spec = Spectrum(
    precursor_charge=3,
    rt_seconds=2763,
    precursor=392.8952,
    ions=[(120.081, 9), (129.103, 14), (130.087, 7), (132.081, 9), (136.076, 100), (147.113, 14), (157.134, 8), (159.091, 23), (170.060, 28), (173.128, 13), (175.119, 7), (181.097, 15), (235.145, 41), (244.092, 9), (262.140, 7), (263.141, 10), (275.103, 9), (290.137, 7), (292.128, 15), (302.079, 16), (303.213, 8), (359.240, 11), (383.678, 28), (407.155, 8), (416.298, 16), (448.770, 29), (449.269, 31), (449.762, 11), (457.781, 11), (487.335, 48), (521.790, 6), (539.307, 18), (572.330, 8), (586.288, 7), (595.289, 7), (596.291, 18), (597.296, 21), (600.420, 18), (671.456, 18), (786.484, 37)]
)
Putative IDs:
- VYQDALAIRK	99%
Chemical formula: C53H89N15O15 | Cleavages seen: 9 of 9 | Stretches of unproven order: none
Peak labels: 129.103: y1-H2O | 130.087: y1-NH3 | 136.076: Y immonium | 147.113: y1 | 235.145: a2 | 244.092: int QD | 263.141: b2 | 292.128: int YQ | 303.213: y2 | 407.155: int YQD | 416.298: y3 | 448.770: y8-H2O^2 | 449.269: y8-H2O^2 iso1 | 487.335: y4 | 539.307: y9^2 | 600.420: y5 | 671.456: y6 | 786.484: y7

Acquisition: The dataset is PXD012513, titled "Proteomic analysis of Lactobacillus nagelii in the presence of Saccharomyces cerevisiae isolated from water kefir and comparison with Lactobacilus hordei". The sample: organism: Liquorilactobacillus hordei; strain: TMW 1.1822; material: whole culture cells; treatment: none (single culture); time: 10 hour; medium: water kefir medium. Peptides were produced with trypsin as the protease. The measurements used Q Exactive HF as the mass spectrometer and HCD for fragmentation.